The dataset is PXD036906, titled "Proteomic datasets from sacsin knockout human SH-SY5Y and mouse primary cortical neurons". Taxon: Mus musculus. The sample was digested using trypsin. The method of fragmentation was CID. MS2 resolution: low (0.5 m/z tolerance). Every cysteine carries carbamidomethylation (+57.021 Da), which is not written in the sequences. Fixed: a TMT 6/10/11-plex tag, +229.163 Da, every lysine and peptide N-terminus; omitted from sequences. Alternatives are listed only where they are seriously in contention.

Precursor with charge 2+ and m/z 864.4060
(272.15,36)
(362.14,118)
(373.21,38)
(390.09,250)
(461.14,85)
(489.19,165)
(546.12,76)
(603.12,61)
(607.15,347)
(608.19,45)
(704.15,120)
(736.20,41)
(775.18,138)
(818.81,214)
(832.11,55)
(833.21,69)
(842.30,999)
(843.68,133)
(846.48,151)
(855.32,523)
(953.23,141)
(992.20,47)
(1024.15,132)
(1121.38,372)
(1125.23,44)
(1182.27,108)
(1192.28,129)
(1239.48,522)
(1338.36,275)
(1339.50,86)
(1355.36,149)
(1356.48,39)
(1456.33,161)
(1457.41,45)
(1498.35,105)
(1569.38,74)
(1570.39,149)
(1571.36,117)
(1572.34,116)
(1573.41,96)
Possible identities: {"CVGGTAGCEAYTPR": "secure, 99%"}
Monoisotopic mass: 1726.7970 Da
Mass error: +0.3 ppm
Species: Mus musculus
Order not fixed by the main ion series: P13-R14
Peak identities: y2 at 272.15, a1 at 362.14, y3 at 373.21, b1 at 390.09, a2 at 461.14, b2 at 489.19, b3 at 546.12, b4 at 603.12, y5 at 607.15, y5 13C at 608.19, b5 at 704.15, y6 at 736.20, b6 at 775.18, b7 at 832.11, precursor-H2O^2 at 855.32, y8 at 953.23, b8 at 992.20, y9 at 1024.15, b9 at 1121.38, y10 at 1125.23, y11 at 1182.27, b10 at 1192.28, y12 at 1239.48, y13 at 1338.36, y13 13C at 1339.50, b11 at 1355.36, b11 13C at 1356.48, b12 at 1456.33, b12 13C at 1457.41